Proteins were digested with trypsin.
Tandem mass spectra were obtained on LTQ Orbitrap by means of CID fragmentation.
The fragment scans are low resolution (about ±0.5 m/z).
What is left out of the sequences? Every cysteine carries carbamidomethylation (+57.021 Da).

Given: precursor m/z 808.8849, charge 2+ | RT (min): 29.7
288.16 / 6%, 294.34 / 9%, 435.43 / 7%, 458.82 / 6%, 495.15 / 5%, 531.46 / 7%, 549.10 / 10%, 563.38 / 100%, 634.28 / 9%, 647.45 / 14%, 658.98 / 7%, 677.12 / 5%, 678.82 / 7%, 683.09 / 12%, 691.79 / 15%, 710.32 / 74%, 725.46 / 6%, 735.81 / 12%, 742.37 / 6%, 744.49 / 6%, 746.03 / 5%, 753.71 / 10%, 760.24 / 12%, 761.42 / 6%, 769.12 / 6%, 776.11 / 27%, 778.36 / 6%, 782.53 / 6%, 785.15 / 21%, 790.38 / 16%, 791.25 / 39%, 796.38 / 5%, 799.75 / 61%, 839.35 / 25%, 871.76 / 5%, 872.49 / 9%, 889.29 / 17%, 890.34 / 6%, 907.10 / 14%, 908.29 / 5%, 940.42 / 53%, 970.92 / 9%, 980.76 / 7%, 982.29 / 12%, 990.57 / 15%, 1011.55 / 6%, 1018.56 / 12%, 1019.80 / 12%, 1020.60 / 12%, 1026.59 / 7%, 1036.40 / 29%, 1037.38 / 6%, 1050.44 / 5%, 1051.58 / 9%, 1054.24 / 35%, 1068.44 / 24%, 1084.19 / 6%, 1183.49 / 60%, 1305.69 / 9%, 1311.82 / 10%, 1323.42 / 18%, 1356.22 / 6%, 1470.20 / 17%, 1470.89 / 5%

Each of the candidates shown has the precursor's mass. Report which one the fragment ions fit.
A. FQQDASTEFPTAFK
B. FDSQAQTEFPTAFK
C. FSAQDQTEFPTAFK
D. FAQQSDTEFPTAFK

Answer C: FSAQDQTEFPTAFK. Matched b and y ions by option: 12 for A, 15 for B, 17 for C and 12 for D.

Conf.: 99%
Ion assignments: b3-H2O 288.16, y2 294.34, b5 549.10, y5 563.38, y11-H2O^2 647.45, b6 677.12, y12^2 691.79, y6 710.32, b7-H2O 760.24, b7-H2O 13C 761.42, b7 778.36, p-H2O^2 799.75, y7 839.35, b8-H2O 889.29, b8 907.10, b8 13C 908.29, y8 940.42, b9-H2O 1036.40, y9-H2O 1050.44, b9 1054.24, y9 1068.44, y10 1183.49, b12-H2O 1305.69, b12 1323.42